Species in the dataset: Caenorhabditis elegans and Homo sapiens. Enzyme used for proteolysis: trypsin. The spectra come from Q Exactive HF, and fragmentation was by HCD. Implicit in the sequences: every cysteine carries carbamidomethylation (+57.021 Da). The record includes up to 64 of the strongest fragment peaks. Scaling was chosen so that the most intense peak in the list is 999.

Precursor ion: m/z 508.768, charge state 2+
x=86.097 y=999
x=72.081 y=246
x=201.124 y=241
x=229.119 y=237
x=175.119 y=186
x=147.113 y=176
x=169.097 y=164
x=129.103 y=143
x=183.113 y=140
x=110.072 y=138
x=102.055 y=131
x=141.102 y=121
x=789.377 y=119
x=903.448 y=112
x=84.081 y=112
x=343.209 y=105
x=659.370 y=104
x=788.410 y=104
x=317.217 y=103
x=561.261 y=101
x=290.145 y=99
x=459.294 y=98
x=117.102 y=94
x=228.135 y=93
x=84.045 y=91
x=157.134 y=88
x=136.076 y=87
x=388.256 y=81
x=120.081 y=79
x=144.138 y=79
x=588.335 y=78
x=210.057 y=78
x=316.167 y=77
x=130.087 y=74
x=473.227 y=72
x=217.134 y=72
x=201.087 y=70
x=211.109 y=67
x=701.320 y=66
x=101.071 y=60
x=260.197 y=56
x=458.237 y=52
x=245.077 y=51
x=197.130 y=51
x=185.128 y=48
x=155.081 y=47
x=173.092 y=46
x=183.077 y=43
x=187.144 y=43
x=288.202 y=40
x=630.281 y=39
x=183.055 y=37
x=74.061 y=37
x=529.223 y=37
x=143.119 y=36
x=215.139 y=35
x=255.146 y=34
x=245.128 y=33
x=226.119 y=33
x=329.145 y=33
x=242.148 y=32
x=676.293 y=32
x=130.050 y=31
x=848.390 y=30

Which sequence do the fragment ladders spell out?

The precursor, m/z 508.768 with charge state 2+, has neutral mass 1015.521 Da.

The y ions, taken from the C-terminus, build up from water plus a proton (19.018):
y1 147.113: +128.095 = K
y2 260.197: +113.084 = L/I
y3 317.217: +57.020 = G
y4 388.256: +71.039 = A
y5 459.294: +71.038 = A
y6 588.335: +129.041 = E
y7 659.370: +71.035 = A
y8 788.410: +129.040 = E
y9 903.448: +115.038 = D
Step from the last y ion to MH+: 113.08 = L/I

Result: LDEAEAAGIK, 1015.519 Da (calculated). The mass differences alone cannot distinguish L from I.

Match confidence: very strong
Fragment annotation:
- 147.11: y1
- 260.20: y2
- 317.22: y3
- 388.26: y4
- 459.29: y5
- 588.34: y6
- 659.37: y7
- 788.41: y8
- 903.45: y9
- 229.12: b2
- 129.10: y1-H2O
- 130.09: y1-NH3
- 211.11: b2-H2O
- 201.12: a2
- 242.15: AGI internal
- 329.15: EAAG internal
- 84.05: E-H2O immonium
- 84.08: K-NH3 immonium
- 86.10: L/I immonium
- 102.06: E immonium